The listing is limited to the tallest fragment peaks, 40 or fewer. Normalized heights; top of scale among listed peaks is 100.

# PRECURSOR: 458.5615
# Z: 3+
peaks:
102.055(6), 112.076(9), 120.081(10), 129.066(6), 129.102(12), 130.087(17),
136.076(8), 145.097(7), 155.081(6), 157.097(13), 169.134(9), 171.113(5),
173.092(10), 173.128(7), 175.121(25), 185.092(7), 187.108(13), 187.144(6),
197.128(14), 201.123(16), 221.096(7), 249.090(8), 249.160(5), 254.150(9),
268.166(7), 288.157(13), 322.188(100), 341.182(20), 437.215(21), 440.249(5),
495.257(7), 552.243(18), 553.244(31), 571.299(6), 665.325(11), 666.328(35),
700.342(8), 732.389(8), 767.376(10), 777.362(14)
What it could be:
- TTADATLEWHTK: 0.60
- other: 0.40
Ion assignments: y1-NH3 (130.087), y1-H2O (129.102), y5 (700.342), b2-H2O (185.092), Imm-E (102.055), y4 (571.299)

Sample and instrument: The digesting enzyme was trypsin. Run on Orbitrap Fusion. Fragment peaks have been charge-reduced to 1+ wherever their charge could be determined.